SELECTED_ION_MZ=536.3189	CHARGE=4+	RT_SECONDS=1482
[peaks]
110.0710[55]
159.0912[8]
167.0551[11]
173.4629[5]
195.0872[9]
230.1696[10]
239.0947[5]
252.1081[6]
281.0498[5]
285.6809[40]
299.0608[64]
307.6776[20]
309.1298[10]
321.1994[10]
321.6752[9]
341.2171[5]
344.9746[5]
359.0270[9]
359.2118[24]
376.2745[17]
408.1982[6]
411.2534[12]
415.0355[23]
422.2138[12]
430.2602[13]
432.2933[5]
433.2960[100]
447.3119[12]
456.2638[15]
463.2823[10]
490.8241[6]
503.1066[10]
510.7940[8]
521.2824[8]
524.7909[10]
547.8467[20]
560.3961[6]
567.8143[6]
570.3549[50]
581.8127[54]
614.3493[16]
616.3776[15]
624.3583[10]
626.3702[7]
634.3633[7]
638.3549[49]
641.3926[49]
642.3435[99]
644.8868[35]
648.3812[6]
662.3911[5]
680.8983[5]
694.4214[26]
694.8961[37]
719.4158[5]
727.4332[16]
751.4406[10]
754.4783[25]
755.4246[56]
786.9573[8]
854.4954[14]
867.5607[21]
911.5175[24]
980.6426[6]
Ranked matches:
- (tmt)-EPWIVGHNILIAHGK(tmt) (99%)
Formula: C95[13C]8H162N24[15N]2O23
Error: -2.3 ppm
From protein: beta-glucosidase (CTHT_0070390, G0SHK8)
Residues: 199-213
Protein's organism: Chaetomium thermophilum
Stretches of unproven order: none
Annotated peaks:
433.30,y2+
642.34,b3+
755.42,b4+
110.07,immonium H
581.81,b8++
570.35,y3+
638.35,b9++
641.39,y4+
285.68,y3++
694.90,b10++
644.89,y10++
694.42,y11++
754.48,y5+
359.21,b1+
911.52,b6+
867.56,y6+
547.85,y8++
376.27,y1+
727.43,a4+
614.35,a3+
616.38,y9++
456.26,b2+
854.50,b5+
430.26,y10+++
411.25,y9+++
422.21,int(GHNI)
751.44,b11++
230.17,intact tag
524.79,b7++
321.20,y4++
309.13,int(GHN)
463.28,y11+++
195.09,int(GH)
159.09,immonium W
786.96,b12++
980.64,y7+
490.82,y7++
252.11,int(HN)
408.20,int(VGHN)
341.22,int(NIL)

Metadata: Sample origin: Thermochaetoides thermophila. The sample: strain: CGMCC 3.17990; material: mycelium; medium: CCM medium; time: 3 days growth; temperature: 30, 50 and 55 °C mixed in one TMT set; fraction: 3. Digestion was done with trypsin. Instrument: Q Exactive Plus (fragmentation by HCD).